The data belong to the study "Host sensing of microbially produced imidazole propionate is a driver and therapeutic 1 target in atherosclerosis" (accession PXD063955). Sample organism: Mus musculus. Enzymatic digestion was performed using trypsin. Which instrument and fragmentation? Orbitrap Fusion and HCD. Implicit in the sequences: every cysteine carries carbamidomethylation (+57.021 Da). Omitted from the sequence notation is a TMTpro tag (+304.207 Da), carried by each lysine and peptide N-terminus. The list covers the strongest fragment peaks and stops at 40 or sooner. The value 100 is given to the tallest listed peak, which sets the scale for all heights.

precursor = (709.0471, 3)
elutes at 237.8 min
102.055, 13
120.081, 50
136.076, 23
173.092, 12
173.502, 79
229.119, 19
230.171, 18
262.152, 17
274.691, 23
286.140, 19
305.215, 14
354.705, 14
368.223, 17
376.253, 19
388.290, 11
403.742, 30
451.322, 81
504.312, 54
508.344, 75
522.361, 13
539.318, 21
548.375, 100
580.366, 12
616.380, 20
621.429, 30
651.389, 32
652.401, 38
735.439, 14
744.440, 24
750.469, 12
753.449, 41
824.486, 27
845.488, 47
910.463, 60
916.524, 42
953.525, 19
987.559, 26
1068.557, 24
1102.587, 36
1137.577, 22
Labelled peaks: {"y1 +K": 451.322, "y2 +G": 508.344, "y3 +L": 621.429, "y4 +E": 750.469, "b2 +SF": 539.318, "b3 +L": 652.401, "b4 +T": 753.449, "b5 +A": 824.486, "b6 +E": 953.525, "b7 +D": 1068.557, "b4-H2O": 735.439, "imm(E)": 102.055, "imm(F)": 120.081, "cleaved tag": 305.215}
Proposed peptide: SFLTAEDCFELGK
Estimated probability: 90%
Mods: only the fixed ones
Elemental formula: C83[13C]14H151N17[15N]4O29S
Calculated mass: 2124.1058 Da
Precursor error: +6.4 ppm
Bonds covered: 10 of 12
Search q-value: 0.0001
Protein: Prolyl 4-hydroxylase subunit alpha-1 (P4ha1, Q60715)
Residues: 160-172
Organism: Mus musculus
Order not shown by the fragments: S1-F2, C8-F9